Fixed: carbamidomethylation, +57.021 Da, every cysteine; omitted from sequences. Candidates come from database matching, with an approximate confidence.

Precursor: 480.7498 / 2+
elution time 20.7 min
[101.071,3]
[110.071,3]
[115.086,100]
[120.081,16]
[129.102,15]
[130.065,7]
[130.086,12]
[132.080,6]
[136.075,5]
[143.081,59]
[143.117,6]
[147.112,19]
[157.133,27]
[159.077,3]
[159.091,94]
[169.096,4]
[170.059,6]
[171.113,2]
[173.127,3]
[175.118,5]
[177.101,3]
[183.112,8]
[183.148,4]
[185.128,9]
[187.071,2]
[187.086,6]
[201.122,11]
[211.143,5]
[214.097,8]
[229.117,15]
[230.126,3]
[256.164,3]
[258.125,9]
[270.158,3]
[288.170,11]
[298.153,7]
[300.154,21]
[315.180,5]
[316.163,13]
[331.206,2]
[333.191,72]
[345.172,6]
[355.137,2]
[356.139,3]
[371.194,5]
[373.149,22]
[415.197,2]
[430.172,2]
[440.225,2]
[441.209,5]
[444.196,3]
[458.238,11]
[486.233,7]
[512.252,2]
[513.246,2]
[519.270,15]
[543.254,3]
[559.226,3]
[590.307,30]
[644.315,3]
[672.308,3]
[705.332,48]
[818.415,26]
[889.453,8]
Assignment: AALDAWWK (likely); or AAIDAWWK (unlikely)
These differ only by I and L, which have the same mass.
Ions assigned (first sequence):
115.086,a2
159.091,imm(W)
333.191,y2
143.081,b2
705.332,y5
590.307,y4
157.133,internal AL-CO
818.415,y6
373.149,internal DAW
300.154,internal ALD
147.112,y1
129.102,y1-H2O
229.117,internal LD
519.270,y3
316.163,y2-NH3
130.086,y1-NH3
201.122,internal LD-CO
258.125,internal AW
185.128,internal AL
889.453,y7
486.233,internal LDAW
371.194,b4
315.180,y2-H2O
256.164,b3
230.126,internal AW-CO
159.077,internal DA-CO
559.226,internal DAWW
187.071,internal DA

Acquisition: Proteolysis was carried out with trypsin. The spectra come from Q Exactive HF, and fragmentation was by HCD.